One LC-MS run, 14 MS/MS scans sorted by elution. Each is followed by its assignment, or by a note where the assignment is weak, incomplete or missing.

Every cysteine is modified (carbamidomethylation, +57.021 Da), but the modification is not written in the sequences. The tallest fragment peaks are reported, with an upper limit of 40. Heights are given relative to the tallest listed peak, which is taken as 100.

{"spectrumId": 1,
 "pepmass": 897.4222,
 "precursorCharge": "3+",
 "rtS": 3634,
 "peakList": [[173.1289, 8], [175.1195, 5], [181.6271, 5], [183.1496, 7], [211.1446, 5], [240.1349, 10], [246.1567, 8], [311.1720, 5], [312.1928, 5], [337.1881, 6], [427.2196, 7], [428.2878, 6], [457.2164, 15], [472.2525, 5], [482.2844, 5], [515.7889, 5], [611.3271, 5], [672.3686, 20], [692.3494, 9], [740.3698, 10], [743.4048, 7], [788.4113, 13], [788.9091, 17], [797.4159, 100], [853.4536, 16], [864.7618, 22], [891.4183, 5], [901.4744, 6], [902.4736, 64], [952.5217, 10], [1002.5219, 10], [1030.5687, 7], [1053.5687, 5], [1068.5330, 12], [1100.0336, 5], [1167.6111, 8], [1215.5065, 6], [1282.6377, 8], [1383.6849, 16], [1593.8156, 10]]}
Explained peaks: 175.1195 y1 +R, 246.1567 y2 +A, 472.2525 y4 +PE, 902.4736 y8, 1030.5687 y9 +K, 515.7889 y9 2+, 1068.5330 y19 2+, 1215.5065 b11, 457.2164 b5-H3PO4, 864.7618 precursor-H3PO4 3+, 891.4183 precursor-H2O 3+
Peptide call: SSRGS[+79.9663]PESSFITESQKPSVFPEAR, probability 60%; else S[+79.9663]SRGSPESSFITESQKPSVFPEAR, probability 15%; else SS[+79.9663]RGSPESSFITESQKPSVFPEAR, probability 10%
Observed mass: 2689.245 Da

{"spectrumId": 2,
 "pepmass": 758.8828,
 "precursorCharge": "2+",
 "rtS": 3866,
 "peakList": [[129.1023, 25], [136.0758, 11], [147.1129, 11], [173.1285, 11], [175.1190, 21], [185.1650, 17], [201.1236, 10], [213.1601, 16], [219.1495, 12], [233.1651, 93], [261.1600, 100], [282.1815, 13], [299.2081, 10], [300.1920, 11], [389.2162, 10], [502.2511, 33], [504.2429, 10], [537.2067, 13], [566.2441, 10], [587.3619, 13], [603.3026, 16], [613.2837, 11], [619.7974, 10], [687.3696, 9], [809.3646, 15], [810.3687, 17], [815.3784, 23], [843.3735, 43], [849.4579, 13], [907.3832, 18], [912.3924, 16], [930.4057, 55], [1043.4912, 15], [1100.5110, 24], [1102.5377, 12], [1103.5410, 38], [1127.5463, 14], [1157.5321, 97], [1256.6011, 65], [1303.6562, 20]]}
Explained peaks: 147.1129 y1 +K, 502.2511 y4 +PEE, 603.3026 y5 +T, 815.3784 y7 +PD, 930.4057 y8 +S[+27.9949], 1043.4912 y9 +L, 1100.5110 y10 +G, 1157.5321 y11 +G, 1256.6011 y12 +V, 261.1600 b2 +IF, 129.1023 y1-H2O, 912.3924 y8-H2O, 619.7974 y12-H2O 2+, 233.1651 a2
Peptide call: IFVGGLS[+27.9949]PDTPEEK, probability 55%; else IFVGGLSPDT[+27.9949]PEEK, probability 25%
Observed mass: 1515.751 Da

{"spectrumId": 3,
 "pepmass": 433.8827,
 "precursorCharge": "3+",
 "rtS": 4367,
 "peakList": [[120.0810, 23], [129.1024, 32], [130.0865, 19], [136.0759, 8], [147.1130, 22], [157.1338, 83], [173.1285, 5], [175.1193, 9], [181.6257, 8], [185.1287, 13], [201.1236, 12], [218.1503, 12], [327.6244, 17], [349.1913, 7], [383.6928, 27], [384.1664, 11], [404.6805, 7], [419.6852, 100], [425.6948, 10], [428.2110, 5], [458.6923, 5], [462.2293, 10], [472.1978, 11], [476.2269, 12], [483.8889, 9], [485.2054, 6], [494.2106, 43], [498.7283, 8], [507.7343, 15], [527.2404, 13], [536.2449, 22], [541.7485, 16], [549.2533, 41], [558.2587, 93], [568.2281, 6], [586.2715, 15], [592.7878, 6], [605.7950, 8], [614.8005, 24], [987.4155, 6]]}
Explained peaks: 147.1130 y1 +K, 218.1503 y2 +A, 349.1913 y3 +M, 507.7343 y10 2+, 558.2587 y11 2+ +T, 614.8005 y12 2+ +I, 185.1287 b2 +AI, 129.1024 y1-H2O, 130.0865 y1-NH3, 201.1236 y2-NH3, 498.7283 y10-H2O 2+, 549.2533 y11-H2O 2+, 605.7950 y12-H2O 2+, 157.1338 a2, 428.2110 precursor-NH3 3+
Peptide call: AITGASLADIMAK with a calcium ion in place of two protons (+37.947 Da); the site is not settled, probability 90%
Observed mass: 1298.626 Da

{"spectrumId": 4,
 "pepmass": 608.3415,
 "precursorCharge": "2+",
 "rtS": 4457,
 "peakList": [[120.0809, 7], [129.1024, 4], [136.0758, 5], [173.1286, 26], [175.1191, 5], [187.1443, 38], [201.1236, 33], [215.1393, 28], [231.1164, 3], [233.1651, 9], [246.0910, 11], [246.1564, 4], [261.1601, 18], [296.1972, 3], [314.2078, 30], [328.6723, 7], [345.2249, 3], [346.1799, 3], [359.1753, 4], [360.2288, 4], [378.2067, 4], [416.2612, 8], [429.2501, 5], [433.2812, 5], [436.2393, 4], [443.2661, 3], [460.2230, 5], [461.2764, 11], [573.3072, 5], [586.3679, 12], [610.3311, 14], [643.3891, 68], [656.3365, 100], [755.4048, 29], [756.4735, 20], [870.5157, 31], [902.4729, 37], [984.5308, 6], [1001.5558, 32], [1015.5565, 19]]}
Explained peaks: 175.1191 y1 +R, 656.3365 y6, 328.6723 y6 2+, 755.4048 y7 +V, 378.2067 y7 2+, 902.4729 y8 +F, 1015.5565 y9 +L, 201.1236 b2 +SI, 314.2078 b3 +L, 461.2764 b4 +F, 296.1972 b3-H2O, 443.2661 b4-H2O, 173.1286 a2, 433.2812 a4, 233.1651 LF-CO internal, 261.1601 LF internal, 360.2288 LFV internal, 120.0809 imm(F)
Peptide call: SILFVPTS[+27.9949]APR, probability 55%; else SILFVPT[+27.9949]SAPR, probability 30%
Observed mass: 1214.668 Da

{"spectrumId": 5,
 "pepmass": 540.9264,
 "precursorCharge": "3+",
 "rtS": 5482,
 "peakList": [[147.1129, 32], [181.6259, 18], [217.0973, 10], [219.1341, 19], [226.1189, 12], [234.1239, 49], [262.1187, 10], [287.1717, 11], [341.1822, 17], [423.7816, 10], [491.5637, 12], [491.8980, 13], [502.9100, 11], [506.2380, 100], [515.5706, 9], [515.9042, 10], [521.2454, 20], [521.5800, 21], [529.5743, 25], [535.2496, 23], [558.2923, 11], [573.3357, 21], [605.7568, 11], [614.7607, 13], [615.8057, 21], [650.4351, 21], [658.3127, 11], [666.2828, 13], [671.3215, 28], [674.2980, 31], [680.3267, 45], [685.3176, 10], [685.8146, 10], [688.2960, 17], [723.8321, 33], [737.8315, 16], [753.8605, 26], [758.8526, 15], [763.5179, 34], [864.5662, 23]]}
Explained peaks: no ion series assigned
Peptide call: unassigned
Observed mass: 1619.757 Da

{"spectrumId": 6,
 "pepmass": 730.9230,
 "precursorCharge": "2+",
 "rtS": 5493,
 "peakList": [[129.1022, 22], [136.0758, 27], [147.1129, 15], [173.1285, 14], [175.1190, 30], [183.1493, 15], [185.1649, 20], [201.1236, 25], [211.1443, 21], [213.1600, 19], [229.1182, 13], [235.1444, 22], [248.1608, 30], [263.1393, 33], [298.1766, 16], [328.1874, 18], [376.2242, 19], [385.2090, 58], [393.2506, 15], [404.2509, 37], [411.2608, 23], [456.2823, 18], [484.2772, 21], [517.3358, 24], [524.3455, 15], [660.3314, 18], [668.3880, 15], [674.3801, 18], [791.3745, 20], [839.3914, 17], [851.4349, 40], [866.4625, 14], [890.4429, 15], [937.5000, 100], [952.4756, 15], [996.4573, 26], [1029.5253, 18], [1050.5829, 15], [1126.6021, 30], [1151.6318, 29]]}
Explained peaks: 147.1129 y1 +K, 937.5000 y9, 1050.5829 y10 +L, 1151.6318 y11 +T, 674.3801 y13 2+ +PV, 211.1443 b2 +LP, 411.2608 b4 +VT, 524.3455 b5 +L, 129.1022 y1-H2O, 393.2506 b4-H2O, 183.1493 a2, 298.1766 PVT internal
Peptide call: LPVTLPSITSFTGK, probability 90%
Observed mass: 1459.831 Da
Peptide ends: one end was not made by the enzyme
Order not shown by the fragments: P6-G13

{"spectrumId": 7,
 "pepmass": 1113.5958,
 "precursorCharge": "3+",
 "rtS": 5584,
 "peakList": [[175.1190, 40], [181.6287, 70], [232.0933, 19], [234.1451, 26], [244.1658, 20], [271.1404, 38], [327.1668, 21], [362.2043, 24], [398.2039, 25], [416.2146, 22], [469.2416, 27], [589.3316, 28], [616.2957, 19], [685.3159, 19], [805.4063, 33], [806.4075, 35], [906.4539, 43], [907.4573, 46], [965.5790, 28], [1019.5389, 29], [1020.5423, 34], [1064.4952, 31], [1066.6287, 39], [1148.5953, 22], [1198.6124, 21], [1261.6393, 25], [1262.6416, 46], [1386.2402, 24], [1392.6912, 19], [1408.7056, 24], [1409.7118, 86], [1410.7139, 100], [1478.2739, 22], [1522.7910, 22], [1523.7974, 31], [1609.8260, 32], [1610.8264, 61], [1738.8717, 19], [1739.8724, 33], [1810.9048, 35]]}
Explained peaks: 175.1190 y1 +R, 965.5790 y9, 1066.6287 y10 +T, 1478.2739 y28 2+, 271.1404 b3 +GVN
Peptide call: GVNIGGAGS[+27.9949]YIYEKPLTEGPQITGPIEVPVVR, probability 15%; else GVNIGGAGSYIYEKPLT[+27.9949]EGPQITGPIEVPVVR, probability 15%
Observed mass: 3337.766 Da

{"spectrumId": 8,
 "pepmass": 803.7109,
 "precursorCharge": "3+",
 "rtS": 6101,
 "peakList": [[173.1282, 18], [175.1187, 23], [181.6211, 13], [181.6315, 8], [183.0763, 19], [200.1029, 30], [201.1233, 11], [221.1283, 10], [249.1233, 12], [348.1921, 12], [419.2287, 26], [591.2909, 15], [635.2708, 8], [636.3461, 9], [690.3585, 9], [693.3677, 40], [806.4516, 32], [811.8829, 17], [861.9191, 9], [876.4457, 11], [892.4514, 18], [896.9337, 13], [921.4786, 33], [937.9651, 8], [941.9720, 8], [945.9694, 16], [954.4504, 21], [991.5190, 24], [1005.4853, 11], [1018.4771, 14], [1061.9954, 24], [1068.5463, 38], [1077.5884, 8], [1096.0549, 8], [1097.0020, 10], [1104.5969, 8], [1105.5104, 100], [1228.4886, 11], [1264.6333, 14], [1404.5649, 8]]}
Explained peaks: no ion series assigned
Peptide call: no reliable match
Observed mass: 2408.111 Da

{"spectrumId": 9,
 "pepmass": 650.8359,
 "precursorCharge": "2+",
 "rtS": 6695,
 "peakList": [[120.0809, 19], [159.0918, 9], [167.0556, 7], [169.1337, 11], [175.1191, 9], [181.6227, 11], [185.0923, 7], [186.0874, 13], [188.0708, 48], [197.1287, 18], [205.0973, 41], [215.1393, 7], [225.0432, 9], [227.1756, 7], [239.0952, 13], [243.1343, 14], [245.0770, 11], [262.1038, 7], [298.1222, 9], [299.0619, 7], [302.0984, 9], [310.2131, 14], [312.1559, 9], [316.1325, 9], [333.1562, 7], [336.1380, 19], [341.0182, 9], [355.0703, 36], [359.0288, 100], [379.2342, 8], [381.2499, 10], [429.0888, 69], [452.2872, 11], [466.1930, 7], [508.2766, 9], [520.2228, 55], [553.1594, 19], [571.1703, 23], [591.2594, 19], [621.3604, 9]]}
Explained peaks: 205.0973 y1 +W, 336.1380 y2 +M, 520.2228 y4 +PS, 591.2594 y5 +A, 312.1559 b3-H2O, 508.2766 b5-H2O, 621.3604 b6-H2O, 298.1222 PSM-H2O internal, 310.2131 LPV internal, 316.1325 PSM internal, 381.2499 PVIA internal, 452.2872 PVIAA internal, 159.0918 imm(W)
Peptide call: ESLPVIAAPSMW, probability 90%
Observed mass: 1299.657 Da
Peptide ends: one end was not made by the enzyme
Order not shown by the fragments: E1-A7, P9-S10

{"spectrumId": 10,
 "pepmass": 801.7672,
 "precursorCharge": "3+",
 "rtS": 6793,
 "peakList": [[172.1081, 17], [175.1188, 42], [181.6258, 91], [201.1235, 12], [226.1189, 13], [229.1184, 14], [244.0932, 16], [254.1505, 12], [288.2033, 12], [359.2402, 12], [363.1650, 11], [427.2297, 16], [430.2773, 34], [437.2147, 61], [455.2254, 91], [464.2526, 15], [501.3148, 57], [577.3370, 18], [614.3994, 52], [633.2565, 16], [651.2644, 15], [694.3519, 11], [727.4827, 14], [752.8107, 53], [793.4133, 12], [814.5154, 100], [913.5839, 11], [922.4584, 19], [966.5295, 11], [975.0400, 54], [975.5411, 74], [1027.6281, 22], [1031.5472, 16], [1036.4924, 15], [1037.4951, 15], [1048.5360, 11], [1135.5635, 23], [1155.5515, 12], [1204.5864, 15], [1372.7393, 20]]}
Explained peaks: 175.1188 y1 +R, 288.2033 y2 +L, 359.2402 y3 +A, 430.2773 y4 +A, 501.3148 y5 +A, 614.3994 y6 +L, 727.4827 y7 +L, 814.5154 y8 +S, 913.5839 y9 +V, 1027.6281 y10 +N, 1372.7393 y13 +SEE, 975.0400 y19 2+, 455.2254 b6, 1031.5472 b12, 966.5295 y19-NH3 2+, 437.2147 b6-H2O, 427.2297 a6, 201.1235 IS internal, 244.0932 EN internal, 254.1505 PGV internal, 464.2526 PVN[-17.0265]GL internal, 577.3370 PVN[-17.0265]GLI internal, 975.5411 y19 2+ 13C
Peptide call: GGSPGVPVN[-17.0265]GLISEENVSLLAAALR, probability 70%
Observed mass: 2402.280 Da

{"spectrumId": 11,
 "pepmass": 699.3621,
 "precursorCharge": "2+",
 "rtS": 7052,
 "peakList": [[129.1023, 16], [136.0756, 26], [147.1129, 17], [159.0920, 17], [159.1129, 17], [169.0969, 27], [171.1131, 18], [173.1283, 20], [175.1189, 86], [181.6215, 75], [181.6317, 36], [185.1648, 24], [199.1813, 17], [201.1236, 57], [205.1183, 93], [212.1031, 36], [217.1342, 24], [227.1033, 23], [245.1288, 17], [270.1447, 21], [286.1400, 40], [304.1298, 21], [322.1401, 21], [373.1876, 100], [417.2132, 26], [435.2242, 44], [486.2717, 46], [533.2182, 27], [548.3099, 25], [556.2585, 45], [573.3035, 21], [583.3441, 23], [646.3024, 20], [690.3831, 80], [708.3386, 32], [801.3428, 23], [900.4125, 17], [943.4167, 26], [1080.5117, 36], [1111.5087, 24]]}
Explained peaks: 205.1183 y2 +SV, 690.3831 y6, 201.1236 b2 +IS, 435.2242 b4 +SF, 548.3099 b5 +L, 708.3386 b6 +C, 1080.5117 b9 +PFQ, 270.1447 b3-H2O, 417.2132 b4-H2O, 173.1283 a2, 304.1298 SSF-H2O internal, 322.1401 SSF internal, 373.1876 PFQ internal, 486.2717 PFQL internal, 533.2182 CPFQ internal, 573.3035 PFQLS internal
Peptide call: ISSFLCPFQLSV, probability 99%
Observed mass: 1396.710 Da
Peptide ends: one end was not made by the enzyme
Order not shown by the fragments: I1-S2, S3-F4, P7-Q9, S11-V12

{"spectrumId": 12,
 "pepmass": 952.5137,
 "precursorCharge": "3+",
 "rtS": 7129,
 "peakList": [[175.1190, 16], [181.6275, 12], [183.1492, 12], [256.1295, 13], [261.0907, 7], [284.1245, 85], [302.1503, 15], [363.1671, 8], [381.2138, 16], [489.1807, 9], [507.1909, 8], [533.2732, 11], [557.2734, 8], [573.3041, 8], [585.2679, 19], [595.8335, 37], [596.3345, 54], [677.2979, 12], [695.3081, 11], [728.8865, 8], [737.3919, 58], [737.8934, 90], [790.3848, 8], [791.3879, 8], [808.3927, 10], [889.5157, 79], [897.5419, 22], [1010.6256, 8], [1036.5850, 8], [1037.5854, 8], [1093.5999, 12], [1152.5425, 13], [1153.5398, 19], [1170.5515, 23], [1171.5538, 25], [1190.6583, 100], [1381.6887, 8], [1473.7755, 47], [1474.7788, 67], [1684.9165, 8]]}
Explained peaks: 897.5419 y8, 1010.6256 y9 +L
Peptide call: FQQLANINMSGNNLADILPLALQDLK as its M+1 isotope, probability 55%
Observed mass: 2854.519 Da (M+1 peak)

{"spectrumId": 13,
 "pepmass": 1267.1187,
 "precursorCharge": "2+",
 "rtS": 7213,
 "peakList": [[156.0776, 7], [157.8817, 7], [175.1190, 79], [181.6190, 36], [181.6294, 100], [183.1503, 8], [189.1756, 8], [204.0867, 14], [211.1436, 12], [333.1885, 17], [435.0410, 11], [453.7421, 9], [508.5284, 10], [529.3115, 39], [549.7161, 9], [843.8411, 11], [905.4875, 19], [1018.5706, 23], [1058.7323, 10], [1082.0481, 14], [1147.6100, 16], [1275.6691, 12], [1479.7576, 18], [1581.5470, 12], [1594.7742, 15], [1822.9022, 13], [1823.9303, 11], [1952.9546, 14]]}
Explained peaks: 175.1190 y1 +R, 333.1885 y3 +GT, 529.3115 y5 +PV, 905.4875 y8 +FQT, 1018.5706 y9 +L, 1147.6100 y10 +E, 1275.6691 y11 +Q, 1479.7576 y13 +GF, 1594.7742 y14 +D, 1822.9022 y16 +DL, 183.1503 PL-CO internal, 211.1436 PL internal
Peptide call: N[+0.9840]GAQPLEDLDGFQELFQTPVGTR, probability 85%
Observed mass: 2532.223 Da
Order not shown by the fragments: N1-E7, D8-L9, G11-F12, F16-T18, P19-V20, G21-T22

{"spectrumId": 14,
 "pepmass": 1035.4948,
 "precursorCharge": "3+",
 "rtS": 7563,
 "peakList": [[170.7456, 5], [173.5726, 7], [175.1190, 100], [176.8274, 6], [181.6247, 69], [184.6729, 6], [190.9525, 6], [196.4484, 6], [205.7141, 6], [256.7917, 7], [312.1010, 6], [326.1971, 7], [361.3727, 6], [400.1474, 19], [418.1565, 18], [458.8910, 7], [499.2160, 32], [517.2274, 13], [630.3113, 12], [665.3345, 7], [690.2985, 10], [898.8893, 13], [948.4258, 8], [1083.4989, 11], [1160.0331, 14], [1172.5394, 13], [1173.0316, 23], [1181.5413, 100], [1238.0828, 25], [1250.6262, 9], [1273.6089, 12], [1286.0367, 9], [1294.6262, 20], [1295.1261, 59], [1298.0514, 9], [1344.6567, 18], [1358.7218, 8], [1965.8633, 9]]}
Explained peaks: 1181.5413 y23 2+, 1238.0828 y24 2+ +L, 1294.6262 y25 2+ +L, 418.1565 b4, 517.2274 b5 +V, 630.3113 b6 +L, 1172.5394 y23-H2O 2+, 1173.0316 y23-NH3 2+, 400.1474 b4-H2O, 499.2160 b5-H2O, 1295.1261 y25 2+ 13C
Peptide call: DSNTVLLPSNPSDVTSMVAQAMGVYGALTK and a calcium ion in place of two protons (+37.947 Da), position not fixed by the fragments, probability 40%
Observed mass: 3103.463 Da

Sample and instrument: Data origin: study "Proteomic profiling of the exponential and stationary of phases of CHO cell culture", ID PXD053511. The sample is from Cricetulus griseus. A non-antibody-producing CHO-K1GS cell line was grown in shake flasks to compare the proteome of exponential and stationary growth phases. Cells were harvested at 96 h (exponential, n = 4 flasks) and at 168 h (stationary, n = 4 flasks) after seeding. Sample conditions: strain: CHO-K1GS (non-antibody producing); material: cell pellet; medium: CD FortiCHO with 4 mM L-glutamine; treatment: cycloheximide before harvest; dose: 100 µg/ml for 5 min; time: 96 h (exponential phase). The peptides come from proteins digested with trypsin. Precursors were fragmented using HCD; instrument: Orbitrap Eclipse.